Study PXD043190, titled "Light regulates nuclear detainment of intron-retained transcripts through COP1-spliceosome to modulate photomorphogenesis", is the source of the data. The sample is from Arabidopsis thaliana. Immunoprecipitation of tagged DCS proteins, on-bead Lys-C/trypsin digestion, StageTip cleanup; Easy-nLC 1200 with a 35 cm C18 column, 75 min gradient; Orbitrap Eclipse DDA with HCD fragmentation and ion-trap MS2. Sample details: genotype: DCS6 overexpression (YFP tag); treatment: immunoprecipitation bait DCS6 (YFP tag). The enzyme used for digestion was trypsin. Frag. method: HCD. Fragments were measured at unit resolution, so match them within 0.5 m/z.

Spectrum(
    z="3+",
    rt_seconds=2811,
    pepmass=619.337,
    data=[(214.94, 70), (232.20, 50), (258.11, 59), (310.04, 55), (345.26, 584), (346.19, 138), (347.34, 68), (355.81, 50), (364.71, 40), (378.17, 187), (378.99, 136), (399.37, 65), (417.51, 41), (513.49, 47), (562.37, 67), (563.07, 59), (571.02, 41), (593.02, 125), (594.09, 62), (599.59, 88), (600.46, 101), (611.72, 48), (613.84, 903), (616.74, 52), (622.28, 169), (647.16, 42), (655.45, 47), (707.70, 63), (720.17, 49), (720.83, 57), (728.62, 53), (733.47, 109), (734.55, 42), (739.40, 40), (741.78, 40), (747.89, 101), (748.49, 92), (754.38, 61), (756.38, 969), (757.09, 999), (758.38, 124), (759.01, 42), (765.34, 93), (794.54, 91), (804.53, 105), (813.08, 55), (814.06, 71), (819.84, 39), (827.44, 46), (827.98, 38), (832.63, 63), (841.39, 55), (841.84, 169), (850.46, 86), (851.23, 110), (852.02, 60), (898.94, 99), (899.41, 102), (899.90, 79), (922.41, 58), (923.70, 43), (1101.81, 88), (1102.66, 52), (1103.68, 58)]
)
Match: RLEISRPSLADASDIGR (prob. 0.99)
PTMs: none | Molecular formula: C77H134N26O27 | Observed mass: 1854.989 Da
Explained peaks: 232.20 [y2], 345.26 [y3], 378.17 [b6^2], 399.37 [b3], 599.59 [b5], 600.46 [y6-18], 655.45 [b12^2], 733.47 [y7], 734.55 [y7 M+1], 756.38 [b14^2], 804.53 [y8], 813.08 [b15^2], 841.84 [b16^2 or y16-18^2], 850.46 [y16^2], 1101.81 [y11], 1102.66 [y11 M+1]